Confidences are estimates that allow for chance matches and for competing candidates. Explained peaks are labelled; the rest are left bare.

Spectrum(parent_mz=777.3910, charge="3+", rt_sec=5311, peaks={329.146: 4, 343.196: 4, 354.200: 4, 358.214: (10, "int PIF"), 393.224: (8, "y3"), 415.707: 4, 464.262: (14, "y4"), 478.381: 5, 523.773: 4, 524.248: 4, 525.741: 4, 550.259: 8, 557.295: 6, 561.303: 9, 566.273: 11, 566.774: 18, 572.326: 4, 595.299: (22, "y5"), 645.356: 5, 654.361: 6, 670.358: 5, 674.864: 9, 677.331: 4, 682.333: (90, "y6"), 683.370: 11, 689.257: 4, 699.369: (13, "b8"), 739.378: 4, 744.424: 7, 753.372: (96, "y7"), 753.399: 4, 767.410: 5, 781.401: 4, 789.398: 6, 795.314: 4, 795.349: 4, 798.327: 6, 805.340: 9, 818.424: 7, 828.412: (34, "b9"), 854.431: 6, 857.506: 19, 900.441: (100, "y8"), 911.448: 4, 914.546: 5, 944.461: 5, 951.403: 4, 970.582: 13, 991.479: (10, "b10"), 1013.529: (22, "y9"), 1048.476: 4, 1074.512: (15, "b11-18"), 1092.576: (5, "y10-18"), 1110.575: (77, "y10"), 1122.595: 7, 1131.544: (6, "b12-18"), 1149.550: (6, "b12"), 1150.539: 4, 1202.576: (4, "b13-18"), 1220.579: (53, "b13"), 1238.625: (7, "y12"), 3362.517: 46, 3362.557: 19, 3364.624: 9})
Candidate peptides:
1. IGVVGGSEEYTGAPIFASMAAFR 99%
PTMs: none
Matched intensity: 63%
Bonds covered: 13 of 22
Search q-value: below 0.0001
Observed mass: 2329.151 Da
Order not shown by the fragments: I1-E8, A21-R23

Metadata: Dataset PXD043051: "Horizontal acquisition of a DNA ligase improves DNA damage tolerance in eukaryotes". Origin (species): Adineta vaga. Recorded for this sample: material: whole animal soluble protein extract. Proteins were subjected to digestion with trypsin. The peptides were measured on timsTOF Pro.